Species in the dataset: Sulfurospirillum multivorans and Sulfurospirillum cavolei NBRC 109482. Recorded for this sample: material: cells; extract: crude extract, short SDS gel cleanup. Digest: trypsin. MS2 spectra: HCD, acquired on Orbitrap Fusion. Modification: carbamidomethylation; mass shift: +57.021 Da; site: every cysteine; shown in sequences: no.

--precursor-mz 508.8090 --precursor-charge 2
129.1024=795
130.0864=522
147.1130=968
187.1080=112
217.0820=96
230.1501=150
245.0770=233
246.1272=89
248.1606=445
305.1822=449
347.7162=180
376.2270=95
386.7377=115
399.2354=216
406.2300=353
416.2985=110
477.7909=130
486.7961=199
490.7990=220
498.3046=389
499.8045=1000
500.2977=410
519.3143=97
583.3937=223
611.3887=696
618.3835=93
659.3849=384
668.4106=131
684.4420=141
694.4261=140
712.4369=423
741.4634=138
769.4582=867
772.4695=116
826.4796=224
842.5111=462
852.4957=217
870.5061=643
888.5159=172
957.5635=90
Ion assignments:
m/z 147.1130: y1 +K
m/z 248.1606: y2 +T
m/z 305.1822: y3 +G
m/z 406.2300: y4 +T
m/z 519.3143: y5 +L
m/z 618.3835: y6 +V
m/z 399.2354: b3 +RLE
m/z 498.3046: b4 +V
m/z 611.3887: b5 +L
m/z 712.4369: b6 +T
m/z 769.4582: b7 +G
m/z 870.5061: b8 +T
m/z 129.1024: y1-18
m/z 130.0864: y1-17
m/z 230.1501: y2-18
m/z 694.4261: b6-18
m/z 347.7162: b6-18^2+
m/z 376.2270: b7-18^2+
m/z 852.4957: b8-18
m/z 583.3937: a5
m/z 684.4420: a6
m/z 741.4634: a7
m/z 842.5111: a8
m/z 499.8045: p-18^2+
m/z 500.2977: p-17^2+
Leading candidate: RLEVLTGTK
Certainty: secure, 99%
Mods: none
Chemical formula: C44H81N13O14
Error: +0.8 ppm
From protein: Adenylosuccinate synthetase (purA, A0AA86AP15)
Protein positions: 391-399
Neutral mass: 1015.603 Da
Order not fixed by the main ion series: R1-E3